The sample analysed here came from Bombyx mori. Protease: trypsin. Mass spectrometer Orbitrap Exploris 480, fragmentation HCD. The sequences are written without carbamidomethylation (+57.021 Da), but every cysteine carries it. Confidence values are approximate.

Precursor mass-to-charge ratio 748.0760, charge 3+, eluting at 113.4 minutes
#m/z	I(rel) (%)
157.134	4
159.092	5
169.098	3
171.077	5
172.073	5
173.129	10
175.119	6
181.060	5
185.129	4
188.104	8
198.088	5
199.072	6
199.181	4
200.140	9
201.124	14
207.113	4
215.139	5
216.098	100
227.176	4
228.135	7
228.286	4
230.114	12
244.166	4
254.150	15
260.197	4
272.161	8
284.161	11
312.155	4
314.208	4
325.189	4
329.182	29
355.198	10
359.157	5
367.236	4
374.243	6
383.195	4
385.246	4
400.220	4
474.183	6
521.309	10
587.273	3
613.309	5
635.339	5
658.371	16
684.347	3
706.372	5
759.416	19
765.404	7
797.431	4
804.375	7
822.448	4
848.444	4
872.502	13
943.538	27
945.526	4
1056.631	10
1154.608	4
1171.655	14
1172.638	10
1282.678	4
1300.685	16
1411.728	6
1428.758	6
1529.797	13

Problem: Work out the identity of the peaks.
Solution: {"260.197": "y2", "374.243": "y3", "521.309": "y4", "658.371": "y5", "759.416": "y6", "872.502": "y7", "943.538": "y8", "1056.631": "y9", "1171.655": "y10", "1300.685": "y11", "1428.758": "y12", "1529.797": "y13", "765.404": "y13(2+)", "216.098": "b2", "329.182": "b3", "400.220": "b4", "1282.678": "y11-18", "1411.728": "y12-17", "706.372": "y12-17(2+)", "198.088": "b2-18", "199.072": "b2-17", "312.155": "b3-17", "383.195": "b4-17", "188.104": "a2", "157.134": "internal LA-28", "173.129": "internal SL-28", "185.129": "internal LA", "199.181": "internal LL-28", "200.140": "internal NL-28", "201.124": "internal SL", "215.139": "internal LT", "227.176": "internal LL", "228.135": "internal NL", "230.114": "internal TQ", "254.150": "internal LAS-18", "272.161": "internal LAS", "314.208": "internal SLL", "359.157": "internal TQE", "385.246": "internal LASL", "474.183": "internal TQED"}

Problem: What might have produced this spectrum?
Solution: TNLASLLTQEDIALTHFNLK
Estimated probability: 99%
Other possibilities: n/a

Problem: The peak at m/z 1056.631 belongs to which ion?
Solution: Ion y9 is the peak at m/z 1056.631: the last 9 residues (IALTHFNLK), charge 1+.

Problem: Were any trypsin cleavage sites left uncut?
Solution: No site was missed.

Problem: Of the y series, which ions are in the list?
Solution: y2, y3, y4, y5, y6, y7, y8, y9, y10, y11, y12 and y13.

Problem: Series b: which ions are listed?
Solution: b2, b3 and b4.